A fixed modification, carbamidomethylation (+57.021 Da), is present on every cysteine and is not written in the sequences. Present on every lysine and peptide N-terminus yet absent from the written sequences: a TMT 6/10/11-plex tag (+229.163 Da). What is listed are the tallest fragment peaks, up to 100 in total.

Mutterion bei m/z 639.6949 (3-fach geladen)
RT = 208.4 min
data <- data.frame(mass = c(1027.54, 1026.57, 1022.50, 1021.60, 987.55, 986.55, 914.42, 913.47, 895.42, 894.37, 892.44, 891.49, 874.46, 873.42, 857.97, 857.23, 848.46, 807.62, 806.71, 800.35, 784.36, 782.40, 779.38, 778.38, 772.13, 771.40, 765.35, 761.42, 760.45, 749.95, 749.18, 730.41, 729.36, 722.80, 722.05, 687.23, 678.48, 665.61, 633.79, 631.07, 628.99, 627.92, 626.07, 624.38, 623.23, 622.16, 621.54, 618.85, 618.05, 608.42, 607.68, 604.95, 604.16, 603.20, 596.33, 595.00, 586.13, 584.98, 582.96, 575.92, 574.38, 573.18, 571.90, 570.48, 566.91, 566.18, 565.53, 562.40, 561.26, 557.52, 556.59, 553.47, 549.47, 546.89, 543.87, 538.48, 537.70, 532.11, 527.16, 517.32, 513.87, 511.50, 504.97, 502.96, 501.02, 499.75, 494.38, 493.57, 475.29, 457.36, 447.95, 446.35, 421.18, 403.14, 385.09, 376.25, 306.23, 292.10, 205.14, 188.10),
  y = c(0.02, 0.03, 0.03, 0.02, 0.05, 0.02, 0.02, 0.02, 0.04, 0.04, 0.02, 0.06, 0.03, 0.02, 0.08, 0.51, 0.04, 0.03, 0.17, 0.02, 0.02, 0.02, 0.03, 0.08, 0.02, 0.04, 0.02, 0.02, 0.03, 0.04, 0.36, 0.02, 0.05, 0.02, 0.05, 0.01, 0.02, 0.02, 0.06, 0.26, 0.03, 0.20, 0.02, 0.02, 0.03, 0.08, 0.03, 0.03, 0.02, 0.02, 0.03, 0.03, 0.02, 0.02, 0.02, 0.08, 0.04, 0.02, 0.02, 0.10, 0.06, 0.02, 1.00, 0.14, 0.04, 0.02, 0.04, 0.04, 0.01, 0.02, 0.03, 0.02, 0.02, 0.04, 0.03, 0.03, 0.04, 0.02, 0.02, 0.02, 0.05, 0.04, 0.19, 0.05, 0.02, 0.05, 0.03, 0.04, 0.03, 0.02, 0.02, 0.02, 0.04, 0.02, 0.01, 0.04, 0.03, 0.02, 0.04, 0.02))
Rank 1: GVEVDPSLIKDTW, probability 0.99
Elemental formula: C82[13C]8H143N17[15N]2O26 | Error: -1.7 ppm | Share of listed intensity explained: 33% | Backbone bonds with an ion: 6 of 12 | Taxon: Rattus norvegicus | Measured neutral mass: 1916.063 Da | Cleavage: one end was not made by the enzyme | Order not fixed by the main ion series: G1-D5, P6-L8
Ion assignments:
y1	205.14
y2	306.23
y3	421.18
y4	778.38
y5	891.49
y8^2	595.00
b5	729.36
b8	1026.57
b9^2	570.48
b10^2	749.18
b11^2	806.71
b12^2	857.23
y3-18	403.14
b8-18^2	504.97
b5 isotope	730.41
y4 isotope	779.38
y5 isotope	892.44
b8 isotope	1027.54

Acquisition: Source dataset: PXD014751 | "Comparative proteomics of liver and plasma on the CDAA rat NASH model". The biological source of the sample is Rattus norvegicus. Conditions of this sample: strain: Han Wistar (RjHan:WI); time: 12 weeks on diet; diet: CDAA and CSAA animals mixed in one TMT plex. Digestion was done with trypsin. The fragmentation method was CID, and the measurements were made on Orbitrap Fusion Lumos. Expect fragment mass errors of up to 0.5 m/z.